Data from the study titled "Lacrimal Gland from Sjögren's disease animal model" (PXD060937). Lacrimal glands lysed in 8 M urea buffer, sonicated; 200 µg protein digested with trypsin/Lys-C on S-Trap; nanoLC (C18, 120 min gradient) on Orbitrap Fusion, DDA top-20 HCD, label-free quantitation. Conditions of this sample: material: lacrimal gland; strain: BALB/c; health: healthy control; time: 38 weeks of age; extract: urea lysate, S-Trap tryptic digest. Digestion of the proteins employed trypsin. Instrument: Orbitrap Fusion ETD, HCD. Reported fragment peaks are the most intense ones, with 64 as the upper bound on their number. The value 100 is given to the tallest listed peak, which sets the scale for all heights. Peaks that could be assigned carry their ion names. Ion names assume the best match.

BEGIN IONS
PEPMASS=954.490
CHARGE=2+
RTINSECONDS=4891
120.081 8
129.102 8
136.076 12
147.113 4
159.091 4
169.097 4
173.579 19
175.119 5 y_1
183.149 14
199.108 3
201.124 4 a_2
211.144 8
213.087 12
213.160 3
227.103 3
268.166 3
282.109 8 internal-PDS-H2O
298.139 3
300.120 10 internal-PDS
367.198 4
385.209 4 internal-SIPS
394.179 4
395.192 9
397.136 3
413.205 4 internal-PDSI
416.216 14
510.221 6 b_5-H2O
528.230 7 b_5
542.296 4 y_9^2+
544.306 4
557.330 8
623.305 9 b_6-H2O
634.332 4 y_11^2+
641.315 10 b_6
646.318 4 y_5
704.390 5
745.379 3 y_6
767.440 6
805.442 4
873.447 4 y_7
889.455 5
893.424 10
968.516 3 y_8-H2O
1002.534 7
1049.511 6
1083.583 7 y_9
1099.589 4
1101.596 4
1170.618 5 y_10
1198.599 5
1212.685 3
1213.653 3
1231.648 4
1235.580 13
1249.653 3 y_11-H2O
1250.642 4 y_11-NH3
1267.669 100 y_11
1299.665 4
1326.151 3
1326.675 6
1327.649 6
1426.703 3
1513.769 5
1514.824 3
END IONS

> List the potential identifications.
LDPDSIPSPIQVIENDR, 0.98

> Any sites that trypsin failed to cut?
Missed sites: 0.

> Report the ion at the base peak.
The annotation at m/z 1267.669 is y_11, which stands for the last 11 residues (PSPIQVIENDR), charge 1+.